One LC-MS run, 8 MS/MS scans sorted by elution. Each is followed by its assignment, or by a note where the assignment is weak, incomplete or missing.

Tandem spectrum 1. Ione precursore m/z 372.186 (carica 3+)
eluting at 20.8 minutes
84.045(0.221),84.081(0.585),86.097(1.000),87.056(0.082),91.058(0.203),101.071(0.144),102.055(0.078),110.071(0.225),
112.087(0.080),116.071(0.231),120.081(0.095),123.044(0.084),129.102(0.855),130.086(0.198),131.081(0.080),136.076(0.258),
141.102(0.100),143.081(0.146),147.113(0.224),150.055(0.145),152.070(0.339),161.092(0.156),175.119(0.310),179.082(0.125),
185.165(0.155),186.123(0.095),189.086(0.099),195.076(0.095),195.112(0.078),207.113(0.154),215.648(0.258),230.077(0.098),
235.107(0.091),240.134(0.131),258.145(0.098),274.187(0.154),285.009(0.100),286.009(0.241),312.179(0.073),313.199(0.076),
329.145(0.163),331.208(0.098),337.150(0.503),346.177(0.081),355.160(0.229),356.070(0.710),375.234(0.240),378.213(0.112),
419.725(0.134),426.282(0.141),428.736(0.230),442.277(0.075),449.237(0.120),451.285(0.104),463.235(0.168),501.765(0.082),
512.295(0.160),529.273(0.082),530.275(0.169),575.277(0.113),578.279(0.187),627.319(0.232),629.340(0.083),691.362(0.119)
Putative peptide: STSFIEHHR selected as M+1 - 95%
Modified residues: none
Share of listed intensity explained: 24%
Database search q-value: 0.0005
Protein: Zinc finger protein 90 homolog (ZFP90, Q8TF47)
Residues whose order the peaks leave open: S1-T2, S3-F4
Annotation:
84.045(0.221) <Imm-E-18>,84.081(0.585) <unknown>,86.097(1.000) <Imm-L/I>,87.056(0.082) <unknown>,91.058(0.203) <unknown>,101.071(0.144) <unknown>,102.055(0.078) <Imm-E>,110.071(0.225) <Imm-H>,
112.087(0.080) <Imm-R-17>,116.071(0.231) <unknown>,120.081(0.095) <Imm-F>,123.044(0.084) <unknown>,129.102(0.855) <unknown>,130.086(0.198) <unknown>,131.081(0.080) <unknown>,136.076(0.258) <unknown>,
141.102(0.100) <unknown>,143.081(0.146) <unknown>,147.113(0.224) <unknown>,150.055(0.145) <unknown>,152.070(0.339) <unknown>,161.092(0.156) <a2>,175.119(0.310) <y1>,179.082(0.125) <unknown>,
185.165(0.155) <unknown>,186.123(0.095) <unknown>,189.086(0.099) <b2>,195.076(0.095) <unknown>,195.112(0.078) <unknown>,207.113(0.154) <unknown>,215.648(0.258) <unknown>,230.077(0.098) <unknown>,
235.107(0.091) <unknown>,240.134(0.131) <unknown>,258.145(0.098) <unknown>,274.187(0.154) <unknown>,285.009(0.100) <unknown>,286.009(0.241) <unknown>,312.179(0.073) <y2>,313.199(0.076) <unknown>,
329.145(0.163) <unknown>,331.208(0.098) <unknown>,337.150(0.503) <unknown>,346.177(0.081) <unknown>,355.160(0.229) <unknown>,356.070(0.710) <unknown>,375.234(0.240) <unknown>,378.213(0.112) <unknown>,
419.725(0.134) <unknown>,426.282(0.141) <unknown>,428.736(0.230) <unknown>,442.277(0.075) <unknown>,449.237(0.120) <y3>,451.285(0.104) <unknown>,463.235(0.168) <y7^2>,501.765(0.082) <unknown>,
512.295(0.160) <unknown>,529.273(0.082) <unknown>,530.275(0.169) <unknown>,575.277(0.113) <unknown>,578.279(0.187) <y4>,627.319(0.232) <unknown>,629.340(0.083) <unknown>,691.362(0.119) <y5>

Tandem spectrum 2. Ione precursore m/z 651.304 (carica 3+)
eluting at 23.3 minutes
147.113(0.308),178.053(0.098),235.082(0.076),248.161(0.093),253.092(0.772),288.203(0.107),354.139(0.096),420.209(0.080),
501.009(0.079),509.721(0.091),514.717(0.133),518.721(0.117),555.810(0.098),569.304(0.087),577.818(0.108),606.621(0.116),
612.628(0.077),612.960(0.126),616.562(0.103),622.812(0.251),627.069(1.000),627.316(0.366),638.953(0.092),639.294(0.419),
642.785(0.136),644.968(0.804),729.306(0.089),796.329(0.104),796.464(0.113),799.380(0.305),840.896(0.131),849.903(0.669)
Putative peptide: DHTGREPNEYQEYGKK selected as M+1 - 85%
Modified residues: none
Share of listed intensity explained: 49%
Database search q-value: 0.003
Protein: Zinc finger protein 627 (ZNF627, Q7L945)
Residues whose order the peaks leave open: G4-E9, Y10-K15
Annotation:
147.113(0.308) <y1>,178.053(0.098) <unknown>,235.082(0.076) <b2-18>,248.161(0.093) <unknown>,253.092(0.772) <b2>,288.203(0.107) <unknown>,354.139(0.096) <b3>,420.209(0.080) <unknown>,
501.009(0.079) <unknown>,509.721(0.091) <b9-18^2>,514.717(0.133) <unknown>,518.721(0.117) <b9^2>,555.810(0.098) <unknown>,569.304(0.087) <unknown>,577.818(0.108) <unknown>,606.621(0.116) <unknown>,
612.628(0.077) <y15^3>,612.960(0.126) <y15^3 13C>,616.562(0.103) <unknown>,622.812(0.251) <unknown>,627.069(1.000) <unknown>,627.316(0.366) <unknown>,638.953(0.092) <unknown>,639.294(0.419) <unknown>,
642.785(0.136) <unknown>,644.968(0.804) <precursor-18^3>,729.306(0.089) <unknown>,796.329(0.104) <unknown>,796.464(0.113) <unknown>,799.380(0.305) <y13^2>,840.896(0.131) <y14-18^2>,849.903(0.669) <y14^2>

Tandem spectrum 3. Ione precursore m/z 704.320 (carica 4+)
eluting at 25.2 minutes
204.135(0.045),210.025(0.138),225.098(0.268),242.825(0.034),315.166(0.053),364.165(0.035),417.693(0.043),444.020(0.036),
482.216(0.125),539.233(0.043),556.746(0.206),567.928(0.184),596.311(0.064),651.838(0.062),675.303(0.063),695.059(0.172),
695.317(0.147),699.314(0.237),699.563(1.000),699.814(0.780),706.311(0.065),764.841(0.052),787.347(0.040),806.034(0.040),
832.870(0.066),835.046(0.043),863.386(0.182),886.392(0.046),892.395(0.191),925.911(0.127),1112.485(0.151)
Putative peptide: HSSSLGQHENAHTGEKPYQC(cam)SLC(cam)GK selected as M+2 - 85%
Modified residues: carbamidomethylation on C20 and carbamidomethylation on C23
Share of listed intensity explained: 74%
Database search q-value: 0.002
Protein: Zinc finger protein 90 homolog (ZFP90, Q8TF47)
Residues whose order the peaks leave open: S3-H8, H12-K16, P17-L22, G24-K25
Annotation:
204.135(0.045) <y2>,210.025(0.138) <unknown>,225.098(0.268) <b2>,242.825(0.034) <unknown>,315.166(0.053) <internal GEK>,364.165(0.035) <y3>,417.693(0.043) <b8^2>,444.020(0.036) <unknown>,
482.216(0.125) <b9^2>,539.233(0.043) <b10^2>,556.746(0.206) <y9^2>,567.928(0.184) <unknown>,596.311(0.064) <unknown>,651.838(0.062) <unknown>,675.303(0.063) <unknown>,695.059(0.172) <unknown>,
695.317(0.147) <unknown>,699.314(0.237) <precursor-18^4>,699.563(1.000) <precursor-17^4>,699.814(0.780) <precursor-17^4 13C>,706.311(0.065) <y6-18>,764.841(0.052) <unknown>,787.347(0.040) <unknown>,806.034(0.040) <unknown>,
832.870(0.066) <y14^2>,835.046(0.043) <unknown>,863.386(0.182) <y23^3>,886.392(0.046) <unknown>,892.395(0.191) <y24^3>,925.911(0.127) <unknown>,1112.485(0.151) <y9>

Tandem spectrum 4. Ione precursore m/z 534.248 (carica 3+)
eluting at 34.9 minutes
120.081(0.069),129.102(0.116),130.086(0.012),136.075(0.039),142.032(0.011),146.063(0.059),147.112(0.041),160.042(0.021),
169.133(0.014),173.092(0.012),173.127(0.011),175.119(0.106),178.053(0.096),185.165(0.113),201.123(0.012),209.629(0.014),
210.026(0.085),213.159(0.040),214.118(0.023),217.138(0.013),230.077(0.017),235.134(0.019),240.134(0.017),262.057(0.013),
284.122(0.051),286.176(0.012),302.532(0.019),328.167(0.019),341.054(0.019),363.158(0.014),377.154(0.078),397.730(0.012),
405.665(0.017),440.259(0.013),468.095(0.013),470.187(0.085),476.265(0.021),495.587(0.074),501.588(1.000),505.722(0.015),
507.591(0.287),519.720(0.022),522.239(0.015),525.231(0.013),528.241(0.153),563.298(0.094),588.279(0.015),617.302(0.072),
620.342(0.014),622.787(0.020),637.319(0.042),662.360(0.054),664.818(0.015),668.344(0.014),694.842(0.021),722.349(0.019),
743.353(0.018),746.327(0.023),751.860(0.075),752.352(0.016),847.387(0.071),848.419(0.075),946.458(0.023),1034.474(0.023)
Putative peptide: RSRS(ph)GEGEVSGLMR - 65%; RS(ph)RSGEGEVSGLMR - 30%
These differ only in where the modification sits.
Protein: Transcription intermediary factor 1-beta (TRIM28, Q13263)
Annotation (best match):
120.081(0.069) <unknown>,129.102(0.116) <unknown>,130.086(0.012) <unknown>,136.075(0.039) <unknown>,142.032(0.011) <unknown>,146.063(0.059) <unknown>,147.112(0.041) <unknown>,160.042(0.021) <unknown>,
169.133(0.014) <unknown>,173.092(0.012) <unknown>,173.127(0.011) <unknown>,175.119(0.106) <y1>,178.053(0.096) <unknown>,185.165(0.113) <unknown>,201.123(0.012) <unknown>,209.629(0.014) <unknown>,
210.026(0.085) <unknown>,213.159(0.040) <unknown>,214.118(0.023) <unknown>,217.138(0.013) <unknown>,230.077(0.017) <unknown>,235.134(0.019) <b4-98^2>,240.134(0.017) <unknown>,262.057(0.013) <unknown>,
284.122(0.051) <b4^2>,286.176(0.012) <unknown>,302.532(0.019) <unknown>,328.167(0.019) <b6-98^2>,341.054(0.019) <unknown>,363.158(0.014) <unknown>,377.154(0.078) <b6^2>,397.730(0.012) <unknown>,
405.665(0.017) <b7^2>,440.259(0.013) <unknown>,468.095(0.013) <unknown>,470.187(0.085) <b8^2>,476.265(0.021) <y4>,495.587(0.074) <unknown>,501.588(1.000) <precursor-98^3>,505.722(0.015) <unknown>,
507.591(0.287) <unknown>,519.720(0.022) <b9^2>,522.239(0.015) <unknown>,525.231(0.013) <unknown>,528.241(0.153) <precursor-18^3>,563.298(0.094) <y5>,588.279(0.015) <unknown>,617.302(0.072) <unknown>,
620.342(0.014) <unknown>,622.787(0.020) <unknown>,637.319(0.042) <unknown>,662.360(0.054) <y6>,664.818(0.015) <b13-98^2>,668.344(0.014) <unknown>,694.842(0.021) <unknown>,722.349(0.019) <unknown>,
743.353(0.018) <unknown>,746.327(0.023) <unknown>,751.860(0.075) <unknown>,752.352(0.016) <unknown>,847.387(0.071) <unknown>,848.419(0.075) <y8>,946.458(0.023) <unknown>,1034.474(0.023) <y10>

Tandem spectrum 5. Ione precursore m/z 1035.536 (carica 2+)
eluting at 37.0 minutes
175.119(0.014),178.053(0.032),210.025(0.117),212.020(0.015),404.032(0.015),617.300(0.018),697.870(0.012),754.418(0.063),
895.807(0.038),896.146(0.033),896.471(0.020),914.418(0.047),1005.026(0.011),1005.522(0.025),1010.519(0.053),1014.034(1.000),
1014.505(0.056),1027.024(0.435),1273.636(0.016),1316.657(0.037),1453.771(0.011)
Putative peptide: GRVLVNDAQK(carb)VTEGQQER - 35%
Annotation:
175.119(0.014) <y1>,178.053(0.032) <unknown>,210.025(0.117) <unknown>,212.020(0.015) <unknown>,404.032(0.015) <unknown>,617.300(0.018) <y5>,697.870(0.012) <unknown>,754.418(0.063) <b7>,
895.807(0.038) <unknown>,896.146(0.033) <unknown>,896.471(0.020) <unknown>,914.418(0.047) <unknown>,1005.026(0.011) <unknown>,1005.522(0.025) <unknown>,1010.519(0.053) <unknown>,1014.034(1.000) <unknown>,
1014.505(0.056) <unknown>,1027.024(0.435) <precursor-17^2>,1273.636(0.016) <unknown>,1316.657(0.037) <y11>,1453.771(0.011) <b13>

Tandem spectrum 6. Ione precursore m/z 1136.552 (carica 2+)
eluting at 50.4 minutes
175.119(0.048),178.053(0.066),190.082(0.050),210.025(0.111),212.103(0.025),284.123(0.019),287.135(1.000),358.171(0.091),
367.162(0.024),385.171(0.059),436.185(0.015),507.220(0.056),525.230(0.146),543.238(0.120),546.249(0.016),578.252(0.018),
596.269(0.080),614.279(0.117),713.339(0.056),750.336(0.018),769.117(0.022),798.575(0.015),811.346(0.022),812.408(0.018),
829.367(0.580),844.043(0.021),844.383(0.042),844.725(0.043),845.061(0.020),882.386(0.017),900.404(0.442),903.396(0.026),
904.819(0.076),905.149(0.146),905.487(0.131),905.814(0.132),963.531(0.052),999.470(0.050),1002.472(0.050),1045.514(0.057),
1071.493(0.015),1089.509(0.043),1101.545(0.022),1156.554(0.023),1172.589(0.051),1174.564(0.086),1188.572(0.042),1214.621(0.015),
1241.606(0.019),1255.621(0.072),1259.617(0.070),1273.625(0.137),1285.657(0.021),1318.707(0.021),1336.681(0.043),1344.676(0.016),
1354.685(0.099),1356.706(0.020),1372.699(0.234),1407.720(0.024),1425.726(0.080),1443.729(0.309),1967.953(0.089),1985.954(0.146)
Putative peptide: LASPSGSTSSGLEVVAPEGTSAPGGG - 90%
Modified residues: none
Share of listed intensity explained: 66%
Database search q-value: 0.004
Protein: Transcription intermediary factor 1-beta (TRIM28, Q13263)
Residues whose order the peaks leave open: L1-L12, P17-G19, T20-S21
Annotation:
175.119(0.048) <unknown>,178.053(0.066) <unknown>,190.082(0.050) <y3>,210.025(0.111) <unknown>,212.103(0.025) <internal PGG>,284.123(0.019) <internal PEG>,287.135(1.000) <y4>,358.171(0.091) <y5>,
367.162(0.024) <unknown>,385.171(0.059) <internal PEGT>,436.185(0.015) <unknown>,507.220(0.056) <unknown>,525.230(0.146) <unknown>,543.238(0.120) <internal PEGTSA>,546.249(0.016) <y7>,578.252(0.018) <unknown>,
596.269(0.080) <unknown>,614.279(0.117) <unknown>,713.339(0.056) <unknown>,750.336(0.018) <unknown>,769.117(0.022) <unknown>,798.575(0.015) <unknown>,811.346(0.022) <unknown>,812.408(0.018) <unknown>,
829.367(0.580) <y10>,844.043(0.021) <unknown>,844.383(0.042) <unknown>,844.725(0.043) <unknown>,845.061(0.020) <unknown>,882.386(0.017) <y11-18>,900.404(0.442) <y11>,903.396(0.026) <unknown>,
904.819(0.076) <unknown>,905.149(0.146) <unknown>,905.487(0.131) <unknown>,905.814(0.132) <unknown>,963.531(0.052) <unknown>,999.470(0.050) <y12>,1002.472(0.050) <unknown>,1045.514(0.057) <b12>,
1071.493(0.015) <unknown>,1089.509(0.043) <unknown>,1101.545(0.022) <unknown>,1156.554(0.023) <b13-18>,1172.589(0.051) <unknown>,1174.564(0.086) <b13>,1188.572(0.042) <unknown>,1214.621(0.015) <unknown>,
1241.606(0.019) <unknown>,1255.621(0.072) <b14-18>,1259.617(0.070) <unknown>,1273.625(0.137) <b14>,1285.657(0.021) <unknown>,1318.707(0.021) <unknown>,1336.681(0.043) <unknown>,1344.676(0.016) <unknown>,
1354.685(0.099) <b15-18>,1356.706(0.020) <unknown>,1372.699(0.234) <b15>,1407.720(0.024) <unknown>,1425.726(0.080) <b16-18>,1443.729(0.309) <b16>,1967.953(0.089) <b22-18>,1985.954(0.146) <b22>

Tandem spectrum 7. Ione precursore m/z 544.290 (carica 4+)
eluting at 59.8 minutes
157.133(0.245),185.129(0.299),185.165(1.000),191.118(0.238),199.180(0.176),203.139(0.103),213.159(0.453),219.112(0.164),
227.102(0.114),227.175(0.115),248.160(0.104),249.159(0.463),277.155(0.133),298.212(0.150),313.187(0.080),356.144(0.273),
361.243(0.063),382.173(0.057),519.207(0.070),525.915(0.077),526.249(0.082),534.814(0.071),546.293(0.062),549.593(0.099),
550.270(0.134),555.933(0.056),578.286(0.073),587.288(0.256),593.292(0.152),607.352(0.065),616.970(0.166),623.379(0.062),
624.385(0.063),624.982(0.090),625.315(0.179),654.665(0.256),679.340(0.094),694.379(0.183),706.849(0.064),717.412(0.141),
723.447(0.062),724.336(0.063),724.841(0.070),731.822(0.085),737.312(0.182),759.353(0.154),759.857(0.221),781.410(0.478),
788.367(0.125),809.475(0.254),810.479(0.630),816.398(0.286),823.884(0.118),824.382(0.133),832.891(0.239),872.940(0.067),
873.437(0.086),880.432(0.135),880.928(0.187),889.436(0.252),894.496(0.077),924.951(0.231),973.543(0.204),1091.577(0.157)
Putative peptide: VLLALFC(cam)HEPC(cam)RPLHQLA - 90%
Modified residues: carbamidomethylation on C7 and carbamidomethylation on C11
Share of listed intensity explained: 41%
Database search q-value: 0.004
Protein: Transcription intermediary factor 1-beta (TRIM28, Q13263)
Residues whose order the peaks leave open: V1-L2, H8-E9, P10-Q16, L17-A18
Annotation:
157.133(0.245) <unknown>,185.129(0.299) <y2-18>,185.165(1.000) <a2>,191.118(0.238) <unknown>,199.180(0.176) <unknown>,203.139(0.103) <y2>,213.159(0.453) <b2>,219.112(0.164) <unknown>,
227.102(0.114) <unknown>,227.175(0.115) <unknown>,248.160(0.104) <unknown>,249.159(0.463) <unknown>,277.155(0.133) <unknown>,298.212(0.150) <internal LLA>,313.187(0.080) <y3-18>,356.144(0.273) <unknown>,
361.243(0.063) <unknown>,382.173(0.057) <unknown>,519.207(0.070) <unknown>,525.915(0.077) <unknown>,526.249(0.082) <unknown>,534.814(0.071) <unknown>,546.293(0.062) <y9^2>,549.593(0.099) <unknown>,
550.270(0.134) <unknown>,555.933(0.056) <unknown>,578.286(0.073) <unknown>,587.288(0.256) <unknown>,593.292(0.152) <y14^3>,607.352(0.065) <unknown>,616.970(0.166) <y15^3>,623.379(0.062) <unknown>,
624.385(0.063) <unknown>,624.982(0.090) <unknown>,625.315(0.179) <unknown>,654.665(0.256) <y16^3>,679.340(0.094) <y11^2>,694.379(0.183) <unknown>,706.849(0.064) <unknown>,717.412(0.141) <unknown>,
723.447(0.062) <unknown>,724.336(0.063) <unknown>,724.841(0.070) <unknown>,731.822(0.085) <unknown>,737.312(0.182) <unknown>,759.353(0.154) <y12^2>,759.857(0.221) <y12^2 13C>,781.410(0.478) <unknown>,
788.367(0.125) <unknown>,809.475(0.254) <unknown>,810.479(0.630) <unknown>,816.398(0.286) <unknown>,823.884(0.118) <y13-18^2>,824.382(0.133) <y13-17^2>,832.891(0.239) <y13^2>,872.940(0.067) <unknown>,
873.437(0.086) <unknown>,880.432(0.135) <y14-18^2>,880.928(0.187) <y14-17^2>,889.436(0.252) <y14^2>,894.496(0.077) <unknown>,924.951(0.231) <y15^2>,973.543(0.204) <unknown>,1091.577(0.157) <y9>

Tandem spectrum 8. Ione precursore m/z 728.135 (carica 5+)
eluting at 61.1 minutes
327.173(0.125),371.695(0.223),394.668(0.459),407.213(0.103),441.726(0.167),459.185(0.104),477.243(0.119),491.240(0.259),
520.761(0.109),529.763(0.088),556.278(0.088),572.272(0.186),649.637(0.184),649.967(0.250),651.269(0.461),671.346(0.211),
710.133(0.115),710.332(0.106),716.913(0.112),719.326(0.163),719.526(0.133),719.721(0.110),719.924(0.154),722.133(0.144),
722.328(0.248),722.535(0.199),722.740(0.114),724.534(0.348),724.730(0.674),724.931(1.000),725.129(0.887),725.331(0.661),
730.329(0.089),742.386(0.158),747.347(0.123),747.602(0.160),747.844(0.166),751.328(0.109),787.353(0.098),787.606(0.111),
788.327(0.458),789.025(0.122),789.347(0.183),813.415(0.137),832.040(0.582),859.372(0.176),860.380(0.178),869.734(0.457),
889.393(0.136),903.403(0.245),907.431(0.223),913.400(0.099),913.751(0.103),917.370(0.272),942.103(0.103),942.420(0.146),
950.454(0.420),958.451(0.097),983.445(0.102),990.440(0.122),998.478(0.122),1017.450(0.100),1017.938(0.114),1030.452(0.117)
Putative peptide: RSTAPSAAASASASAAASSPAGGGAEALELLEHC(cam)GVC(cam)R plus a potassium ion in place of a proton (+37.956 Da), site not determined - 40%
Annotation:
327.173(0.125) <b3-18>,371.695(0.223) <b8^2>,394.668(0.459) <y6^2>,407.213(0.103) <b9^2>,441.726(0.167) <b10-18^2>,459.185(0.104) <y7^2>,477.243(0.119) <b11-18^2>,491.240(0.259) <y4>,
520.761(0.109) <b12-18^2>,529.763(0.088) <b12^2>,556.278(0.088) <b13-18^2>,572.272(0.186) <y9^2>,649.637(0.184) <unknown>,649.967(0.250) <unknown>,651.269(0.461) <y5>,671.346(0.211) <b7>,
710.133(0.115) <unknown>,710.332(0.106) <unknown>,716.913(0.112) <unknown>,719.326(0.163) <unknown>,719.526(0.133) <unknown>,719.721(0.110) <unknown>,719.924(0.154) <unknown>,722.133(0.144) <unknown>,
722.328(0.248) <unknown>,722.535(0.199) <unknown>,722.740(0.114) <unknown>,724.534(0.348) <precursor-18^5>,724.730(0.674) <precursor-17^5>,724.931(1.000) <precursor-17^5 13C>,725.129(0.887) <precursor-17^5 13C2>,725.331(0.661) <precursor-17^5 13C3>,
730.329(0.089) <unknown>,742.386(0.158) <b8>,747.347(0.123) <unknown>,747.602(0.160) <unknown>,747.844(0.166) <unknown>,751.328(0.109) <unknown>,787.353(0.098) <unknown>,787.606(0.111) <unknown>,
788.327(0.458) <y6>,789.025(0.122) <unknown>,789.347(0.183) <unknown>,813.415(0.137) <b9>,832.040(0.582) <unknown>,859.372(0.176) <unknown>,860.380(0.178) <y26^3>,869.734(0.457) <unknown>,
889.393(0.136) <y27^3>,903.403(0.245) <unknown>,907.431(0.223) <unknown>,913.400(0.099) <unknown>,913.751(0.103) <unknown>,917.370(0.272) <y7>,942.103(0.103) <unknown>,942.420(0.146) <unknown>,
950.454(0.420) <unknown>,958.451(0.097) <unknown>,983.445(0.102) <unknown>,990.440(0.122) <unknown>,998.478(0.122) <b25-18^2>,1017.450(0.100) <y19^2>,1017.938(0.114) <unknown>,1030.452(0.117) <y8>

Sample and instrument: Sample species: Homo sapiens. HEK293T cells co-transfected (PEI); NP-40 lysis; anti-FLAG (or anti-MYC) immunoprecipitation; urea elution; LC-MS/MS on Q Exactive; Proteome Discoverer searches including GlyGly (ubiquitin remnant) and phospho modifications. Experimental condition: strain: HEK293T; material: cells; genotype: FLAG-KAP1 overexpression. Digestion protease: trypsin. Setup: Q Exactive, HCD.